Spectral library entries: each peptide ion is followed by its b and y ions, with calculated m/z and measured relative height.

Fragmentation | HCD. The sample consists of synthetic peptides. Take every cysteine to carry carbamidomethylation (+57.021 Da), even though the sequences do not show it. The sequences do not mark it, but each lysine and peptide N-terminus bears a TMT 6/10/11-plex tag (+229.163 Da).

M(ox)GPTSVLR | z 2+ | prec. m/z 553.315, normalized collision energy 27
175.119	100	y1
288.203	5	y2
377.206	25	b1
387.271	5	y3
434.227	7	b2
474.303	6	y4
672.404	9	y6
719.360	10	b5
729.425	36	y7
818.428	29	b6
931.512	32	b7

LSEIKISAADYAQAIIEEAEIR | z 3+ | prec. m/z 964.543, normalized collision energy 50
175.119	82	y1
288.203	71	y2
343.254	45	b1
417.246	3	y3
430.286	37	b2
488.283	30	y4
515.339	31	b5 2+
559.329	100	b3
571.881	13	b6 2+
615.397	17	b7 2+
617.325	18	y5
650.916	14	b8 2+
672.413	36	b4
686.434	7	b9 2+
743.948	82	b10 2+
746.368	10	y6
825.479	14	b11 2+
859.452	12	y7
860.998	10	b12 2+
925.027	3	b13 2+
972.536	6	y8
1029.671	8	b5
1043.573	7	y9
1142.755	4	b6
1171.632	3	y10
1229.787	3	b7
1242.669	6	y11
1405.732	7	y12
1486.888	2	b10

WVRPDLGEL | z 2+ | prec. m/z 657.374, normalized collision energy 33
132.102	3	y1
261.145	1	y2
318.166	1	y3
416.250	7	b1
431.250	1	y4
442.253	100	b5 2+
498.795	8	b6 2+
515.318	4	b2
527.306	5	b7 2+
591.827	41	b8 2+
643.330	6	y6
671.419	5	b3
799.431	2	y7
883.499	1	b5
898.499	5	y8

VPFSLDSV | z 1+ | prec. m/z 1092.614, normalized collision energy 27
320.145	1	y3
329.239	89	b1
426.291	3	b2
520.261	4	y5
573.360	14	b3
660.392	16	b4
667.330	1	y6
764.383	100	y7
773.476	19	b5
888.503	59	b6
975.535	13	b7

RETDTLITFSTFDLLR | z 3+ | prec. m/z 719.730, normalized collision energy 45
175.119	46	y1
193.639	3	b1 2+
258.161	5	b2 2+
258.661	1	y4 2+
288.203	6	y2
308.684	4	b3 2+
366.198	100	b4 2+
386.271	7	b1
401.287	39	y3
416.722	27	b5 2+
473.264	18	b6 2+
515.314	3	b2
516.314	10	y4
529.806	6	b7 2+
580.330	2	b8 2+
616.362	3	b3
663.382	10	y5
731.389	43	b4
764.430	10	y6
832.436	17	b5
851.462	22	y7
945.520	16	b6
998.531	13	y8
1058.604	3	b7
1099.578	16	y9
1212.662	4	y10

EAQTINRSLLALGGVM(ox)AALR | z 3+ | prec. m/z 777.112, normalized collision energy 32
175.119	71	y1
359.213	29	b1
521.796	57	b7 2+
558.308	14	b3
565.312	14	b8 2+
659.356	14	b4
678.396	29	b10 2+
713.914	57	b11 2+
733.403	14	y7
770.456	86	b12 2+
772.440	100	b5
790.424	43	y8
798.967	29	b13 2+
827.478	57	b14 2+
877.012	43	b15 2+
886.483	14	b6
903.508	29	y9
950.530	14	b16 2+
974.545	14	y10
986.062	29	y19 2+
1021.567	29	b18 2+
1087.629	71	y11

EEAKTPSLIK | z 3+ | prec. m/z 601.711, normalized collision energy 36
359.213	28	b1
376.276	74	y1
393.768	5	y5 2+
458.779	37	b4 2+
488.255	27	b2
489.360	35	y2
509.303	77	b5 2+
559.292	15	b3
622.921	12	y7 2+
657.887	35	b8 2+
658.439	34	y8 2+
689.476	15	y4
714.429	36	b9 2+
722.961	25	y9 2+
786.529	100	y5
887.576	28	y6
916.550	11	b4
1017.598	8	b5
1314.767	6	b8
1427.851	6	b9

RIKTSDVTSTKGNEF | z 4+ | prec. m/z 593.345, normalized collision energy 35
166.086	31	y1
295.129	3	y2
319.892	1	b4 3+
386.271	2	b1
387.245	100	b6 3+
420.268	10	b7 3+
453.950	33	b8 3+
482.961	12	b9 3+
516.643	6	b10 3+
580.364	56	b6 2+
629.898	16	b7 2+
635.729	50	b11 3+
654.737	38	b12 3+
680.422	14	b8 2+
692.751	61	b13 3+
723.938	6	b9 2+
735.765	29	b14 3+
774.461	3	b10 2+
823.451	8	y5
924.499	5	y6
1011.531	6	y7
1211.647	1	y9

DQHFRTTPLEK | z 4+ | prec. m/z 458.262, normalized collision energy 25
253.163	1	y2 2+
305.661	4	b3 2+
345.197	19	b1
358.231	8	y4 2+
372.531	25	b7 3+
376.276	51	y1
404.882	12	b8 3+
442.577	13	b9 3+
453.264	2	y9 3+
473.256	3	b2
485.591	12	b10 3+
495.951	4	y10 3+
505.318	100	y2
558.293	68	b7 2+
606.820	1	b8 2+
610.864	7	y8 2+
618.402	9	y3
663.362	35	b9 2+
715.455	3	y4

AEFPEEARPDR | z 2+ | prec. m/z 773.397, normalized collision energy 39
175.119	49	y1
301.207	25	b1
387.199	10	y3
430.250	54	b2
485.241	3	y8 2+
577.318	34	b3
580.301	12	b8 2+
686.341	100	b10 2+
743.379	43	y6
803.414	17	b5
932.456	19	b6
969.475	4	y8
1003.493	8	b7
1116.543	2	y9
1159.594	3	b8
1371.674	25	b10